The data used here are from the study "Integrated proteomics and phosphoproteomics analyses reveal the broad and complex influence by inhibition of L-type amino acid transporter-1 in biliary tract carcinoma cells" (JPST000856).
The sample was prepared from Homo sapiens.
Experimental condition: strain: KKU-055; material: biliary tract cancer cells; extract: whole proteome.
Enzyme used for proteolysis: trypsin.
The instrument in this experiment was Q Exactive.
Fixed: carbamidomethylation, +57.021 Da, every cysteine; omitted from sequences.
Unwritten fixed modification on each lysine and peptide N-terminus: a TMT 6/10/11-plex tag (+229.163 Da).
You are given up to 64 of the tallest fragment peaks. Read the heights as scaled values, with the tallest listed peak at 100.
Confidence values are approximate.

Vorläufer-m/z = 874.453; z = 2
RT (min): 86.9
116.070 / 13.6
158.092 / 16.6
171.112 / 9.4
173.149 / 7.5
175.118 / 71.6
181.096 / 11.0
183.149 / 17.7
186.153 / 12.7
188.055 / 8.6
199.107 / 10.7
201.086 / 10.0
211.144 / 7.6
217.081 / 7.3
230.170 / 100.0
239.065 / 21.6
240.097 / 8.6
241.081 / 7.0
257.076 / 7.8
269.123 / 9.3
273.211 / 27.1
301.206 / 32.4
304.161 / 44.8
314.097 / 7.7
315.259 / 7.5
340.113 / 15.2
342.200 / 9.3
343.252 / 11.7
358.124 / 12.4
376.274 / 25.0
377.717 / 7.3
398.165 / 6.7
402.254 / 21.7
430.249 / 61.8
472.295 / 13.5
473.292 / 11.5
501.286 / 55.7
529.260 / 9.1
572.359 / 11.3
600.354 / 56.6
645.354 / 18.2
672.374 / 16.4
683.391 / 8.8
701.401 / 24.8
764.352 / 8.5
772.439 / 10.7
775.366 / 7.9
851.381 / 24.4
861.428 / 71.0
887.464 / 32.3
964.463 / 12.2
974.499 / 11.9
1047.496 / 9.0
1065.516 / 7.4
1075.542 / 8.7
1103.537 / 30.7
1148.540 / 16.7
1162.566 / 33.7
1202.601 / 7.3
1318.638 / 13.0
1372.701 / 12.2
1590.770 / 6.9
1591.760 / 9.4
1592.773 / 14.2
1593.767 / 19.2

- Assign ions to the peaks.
  - y1-NH3, 158.092
- internal AV, 171.112
- y1, 175.118
- internal EA, 201.086
- internal SE, 217.081
- whole tag, 230.170
- a1, 273.211
- b1, 301.206
- y2, 304.161
- internal EVL, 342.200
- a2, 402.254
- b2, 430.249
- a3, 473.292
- b3, 501.286
- y4-NH3, 529.260
- a4, 572.359
- b4, 600.354
- y5, 645.354
- b5-H2O, 683.391
- b5, 701.401
- b6, 772.439
- y7, 861.428
- b7, 887.464
- b8, 974.499
- y9, 1047.496
- a9, 1075.542
- b9, 1103.537
- y10, 1148.540
- b10, 1202.601
- y12, 1318.638

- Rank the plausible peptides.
  AEAVTADSEVLEER
Certainty: 0.99

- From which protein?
  Complex I assembly factor TIMMDC1, mitochondrial (TIMMDC1, Q9NPL8), residues 25 to 38.

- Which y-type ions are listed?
  y1, y2, y5, y7, y9, y10 and y12.

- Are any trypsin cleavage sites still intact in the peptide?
  None were missed.

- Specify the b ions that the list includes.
  b1, b2, b3, b4, b5, b6, b7, b8, b9 and b10.